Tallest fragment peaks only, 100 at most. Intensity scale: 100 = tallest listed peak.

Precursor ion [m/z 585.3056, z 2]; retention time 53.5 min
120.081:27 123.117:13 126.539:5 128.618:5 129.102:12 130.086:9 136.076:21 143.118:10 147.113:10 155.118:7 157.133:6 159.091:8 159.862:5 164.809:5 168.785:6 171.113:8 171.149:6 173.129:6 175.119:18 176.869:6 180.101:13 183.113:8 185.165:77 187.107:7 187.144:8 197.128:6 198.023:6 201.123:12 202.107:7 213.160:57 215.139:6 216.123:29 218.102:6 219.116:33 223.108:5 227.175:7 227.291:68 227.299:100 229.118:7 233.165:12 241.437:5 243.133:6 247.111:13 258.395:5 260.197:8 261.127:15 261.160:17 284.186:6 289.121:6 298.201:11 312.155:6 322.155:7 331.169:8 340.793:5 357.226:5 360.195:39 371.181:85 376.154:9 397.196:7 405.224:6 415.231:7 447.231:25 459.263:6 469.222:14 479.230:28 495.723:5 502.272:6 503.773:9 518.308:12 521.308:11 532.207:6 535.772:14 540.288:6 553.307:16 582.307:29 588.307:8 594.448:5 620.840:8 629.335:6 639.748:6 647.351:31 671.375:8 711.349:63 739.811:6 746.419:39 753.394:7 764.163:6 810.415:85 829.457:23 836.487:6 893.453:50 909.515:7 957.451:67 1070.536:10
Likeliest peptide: VLM(ox)VELFM(ox)R
Confidence: near certain, 99%
PTMs: oxidation on M3 and oxidation on M8 | Error: -1.5 ppm | Intensity explained: 48% | Cleavages seen: 8 of 8 | Protein: Anoctamin-1 (ANO1, Q5XXA6) | Taxon: Homo sapiens | Precursor neutral mass: 1168.597 Da | Order not fixed by the main ion series: none
Interpreted peaks: 175.119 = y1, 322.155 = y2, 469.222 = y3, 582.307 = y4, 711.349 = y5, 810.415 = y6, 957.451 = y7, 479.230 = y7^2, 1070.536 = y8, 535.772 = y8^2, 213.160 = b2, 360.195 = b3, 459.263 = b4, 588.307 = b5, 405.224 = y3-CH4SO, 518.308 = y4-CH4SO, 647.351 = y5-CH4SO, 746.419 = y6-CH4SO, 397.196 = y6-NH3^2, 893.453 = y7-CH4SO, 447.231 = y7-CH4SO^2, 503.773 = y8-CH4SO^2, 185.165 = a2, 553.307 = precursor-CH4SO^2, 376.154 = int. M(ox)VE, 120.081 = F immonium

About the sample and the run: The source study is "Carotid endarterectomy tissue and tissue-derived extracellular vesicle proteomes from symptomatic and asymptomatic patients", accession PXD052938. Derived from Homo sapiens. Protein cleavage by trypsin. Instrument used: Orbitrap Exploris 480. Fragmentation used: HCD.